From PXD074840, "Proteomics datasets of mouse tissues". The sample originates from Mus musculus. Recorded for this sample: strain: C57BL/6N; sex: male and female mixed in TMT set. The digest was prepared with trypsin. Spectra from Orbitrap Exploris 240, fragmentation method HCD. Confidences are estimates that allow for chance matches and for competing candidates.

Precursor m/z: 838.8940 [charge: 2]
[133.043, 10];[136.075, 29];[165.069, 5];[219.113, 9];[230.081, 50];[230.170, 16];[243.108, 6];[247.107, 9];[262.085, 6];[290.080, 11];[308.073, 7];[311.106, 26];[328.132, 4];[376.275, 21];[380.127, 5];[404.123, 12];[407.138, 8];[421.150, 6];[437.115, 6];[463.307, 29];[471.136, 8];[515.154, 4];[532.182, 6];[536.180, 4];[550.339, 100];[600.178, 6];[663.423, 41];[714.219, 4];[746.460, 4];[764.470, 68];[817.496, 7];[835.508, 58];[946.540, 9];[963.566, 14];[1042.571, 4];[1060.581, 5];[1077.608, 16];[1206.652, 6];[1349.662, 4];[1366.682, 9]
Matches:
#1 YM(ox)C(cam)ENQATISSK(tmt)	almost certain, 99%
Molecular formula: C66[13C]4H114N17[15N]O25S2
Theoretical neutral mass: 1675.7748 Da
Mass error: -0.8 ppm
Intensity explained: 87%
Backbone bonds with an ion: 10 of 11
Taxon: Mus musculus
Peak identities: 550.339 = y3; 764.470 = y5; 835.508 = y6; 663.423 = y4; 463.307 = y2; 136.075 = Y immonium; 311.106 = b2; 376.275 = y1; 1077.608 = y8; 230.170 = intact tag; 963.566 = y7; 404.123 = int C(cam)EN; 290.080 = int C(cam)E; 133.043 = C(cam) immonium; 247.107 = b2-CH4SO; 946.540 = y7-NH3; 1366.682 = y10; 471.136 = b3; 407.138 = b3-CH4SO; 308.073 = int M(ox)C(cam); 817.496 = y6-H2O; 600.178 = b4; 1206.652 = y9; 532.182 = int C(cam)ENQ; 262.085 = int C(cam)E-CO; 437.115 = int M(ox)C(cam)E; 243.108 = int NQ; 1060.581 = y8-NH3; 536.180 = b4-CH4SO; 746.460 = y5-H2O; 714.219 = b5; 1349.662 = y10-NH3